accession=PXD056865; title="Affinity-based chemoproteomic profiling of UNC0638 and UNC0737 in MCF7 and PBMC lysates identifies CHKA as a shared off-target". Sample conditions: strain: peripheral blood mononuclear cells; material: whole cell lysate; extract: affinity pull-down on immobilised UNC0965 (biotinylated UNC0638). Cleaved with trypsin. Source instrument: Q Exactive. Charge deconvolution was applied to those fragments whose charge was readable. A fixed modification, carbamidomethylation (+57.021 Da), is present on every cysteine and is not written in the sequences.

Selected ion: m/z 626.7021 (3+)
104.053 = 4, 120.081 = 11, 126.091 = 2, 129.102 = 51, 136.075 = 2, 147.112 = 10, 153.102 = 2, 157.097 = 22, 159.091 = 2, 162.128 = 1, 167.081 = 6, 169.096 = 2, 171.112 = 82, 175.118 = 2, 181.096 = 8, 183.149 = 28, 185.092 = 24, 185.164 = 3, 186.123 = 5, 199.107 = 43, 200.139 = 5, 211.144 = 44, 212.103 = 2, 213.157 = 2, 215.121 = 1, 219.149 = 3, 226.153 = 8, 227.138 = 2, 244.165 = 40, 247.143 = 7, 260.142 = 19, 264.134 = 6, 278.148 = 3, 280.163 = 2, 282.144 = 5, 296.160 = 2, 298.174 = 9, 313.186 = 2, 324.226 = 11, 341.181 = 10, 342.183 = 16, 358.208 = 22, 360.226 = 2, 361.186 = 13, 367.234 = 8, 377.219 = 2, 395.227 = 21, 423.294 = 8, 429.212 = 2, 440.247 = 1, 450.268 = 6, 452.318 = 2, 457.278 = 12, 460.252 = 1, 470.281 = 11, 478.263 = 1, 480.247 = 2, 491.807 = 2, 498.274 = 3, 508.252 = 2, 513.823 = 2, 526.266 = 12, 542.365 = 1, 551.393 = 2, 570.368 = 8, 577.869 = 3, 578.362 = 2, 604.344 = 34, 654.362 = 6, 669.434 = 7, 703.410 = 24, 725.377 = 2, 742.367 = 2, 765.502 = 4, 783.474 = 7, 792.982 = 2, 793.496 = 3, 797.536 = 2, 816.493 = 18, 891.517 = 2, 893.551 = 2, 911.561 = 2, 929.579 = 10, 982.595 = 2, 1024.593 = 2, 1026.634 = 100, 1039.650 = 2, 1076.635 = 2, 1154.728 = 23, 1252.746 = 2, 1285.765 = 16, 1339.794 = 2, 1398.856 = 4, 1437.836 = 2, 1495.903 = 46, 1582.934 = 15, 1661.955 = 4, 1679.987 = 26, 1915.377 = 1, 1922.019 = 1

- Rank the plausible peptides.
  1. PTPSPLMKPLLVFVNPK - confident, 99%

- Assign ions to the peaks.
  1026.634 y9
171.112 a2
129.102 y1-H2O
1495.903 y13
211.144 internal PL
199.107 b2
244.165 y2
604.344 y5
183.149 internal PL-CO
1679.987 y15
703.410 y6
185.092 internal PS
1154.728 y10
157.097 internal PS-CO
358.208 y3
395.227 internal PSPL
260.142 internal MK
816.493 y7
1285.765 y11
342.183 internal PLM
1582.934 y14
361.186 internal FVN
526.266 internal PSPLM
457.278 y4
470.281 internal PLMK
324.226 internal PLL
120.081 imm(F)
929.579 y8
341.181 y3-NH3
147.112 y1
298.174 internal SPL
423.294 internal PLLV
226.153 y2-H2O
181.096 b2-H2O
669.434 internal PLLVFV
247.143 internal VF
167.081 internal PS-H2O
654.362 internal PSPLMK
264.134 internal PSP-H2O
282.144 internal PSP
104.053 imm(M)
1398.856 y12
185.164 internal LV-CO
219.149 internal VF-CO
278.148 b3-H2O
577.869 y10²⁺
296.160 b3
513.823 y9²⁺
360.226 internal LVF
213.157 internal LV
480.247 b5
280.163 internal SPL-H2O
212.103 internal NP
227.138 y2-NH3
460.252 internal VFVN
440.247 y4-NH3

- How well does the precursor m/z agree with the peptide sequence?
  Since the calculated m/z is 626.7022, the error works out to -0.2 ppm.

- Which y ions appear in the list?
  y1, y2, y3, y4, y5, y6, y7, y8, y9, y10, y11, y12, y13, y14 and y15.

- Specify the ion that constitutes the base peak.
  m/z 1026.634 is labelled y9, which refers to the last 9 residues (PLLVFVNPK), charge 1+.